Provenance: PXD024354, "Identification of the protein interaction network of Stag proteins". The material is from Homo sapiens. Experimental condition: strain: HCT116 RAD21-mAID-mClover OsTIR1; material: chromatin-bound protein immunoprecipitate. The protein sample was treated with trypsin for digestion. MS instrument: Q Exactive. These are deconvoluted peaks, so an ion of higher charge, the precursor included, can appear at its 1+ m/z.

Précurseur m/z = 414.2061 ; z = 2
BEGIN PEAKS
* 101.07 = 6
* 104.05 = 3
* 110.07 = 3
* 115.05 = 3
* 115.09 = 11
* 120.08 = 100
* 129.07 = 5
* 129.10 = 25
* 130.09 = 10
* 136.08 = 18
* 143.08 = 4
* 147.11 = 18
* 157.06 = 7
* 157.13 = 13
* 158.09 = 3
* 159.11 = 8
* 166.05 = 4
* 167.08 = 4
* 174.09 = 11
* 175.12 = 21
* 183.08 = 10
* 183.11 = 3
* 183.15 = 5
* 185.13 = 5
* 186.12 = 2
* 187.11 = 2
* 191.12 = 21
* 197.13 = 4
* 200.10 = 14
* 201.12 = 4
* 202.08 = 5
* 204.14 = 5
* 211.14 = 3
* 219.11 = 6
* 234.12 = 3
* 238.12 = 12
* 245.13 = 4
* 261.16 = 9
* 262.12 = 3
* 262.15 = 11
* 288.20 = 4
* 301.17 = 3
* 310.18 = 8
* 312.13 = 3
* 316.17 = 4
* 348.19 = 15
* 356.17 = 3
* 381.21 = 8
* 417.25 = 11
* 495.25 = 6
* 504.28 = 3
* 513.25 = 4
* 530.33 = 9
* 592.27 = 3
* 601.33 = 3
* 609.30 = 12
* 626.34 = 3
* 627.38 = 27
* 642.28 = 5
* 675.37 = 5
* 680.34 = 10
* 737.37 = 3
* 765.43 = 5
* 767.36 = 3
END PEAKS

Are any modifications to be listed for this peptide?
Negative.

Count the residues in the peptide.
8 residues long.

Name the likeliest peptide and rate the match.
FANFSGGK (confidence 99%)

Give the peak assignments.
immonium F at 120.08; y(1)-H2O+ at 129.10; y(1)-NH3+ at 130.09; y(1)+ at 147.11; y(2)-H2O+ at 186.12; y(2)-NH3+ at 187.11; a(2)+ at 191.12; internal-SGG at 202.08; y(2)+ at 204.14; b(2)+ at 219.11; y(3)+ at 261.16; y(4)+ at 348.19; y(5)+ at 495.25; y(6)-NH3+ at 592.27; y(6)+ at 609.30; y(7)+ at 680.34

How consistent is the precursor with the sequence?
Calculation gives m/z 414.2060, hence an error of +0.4 ppm.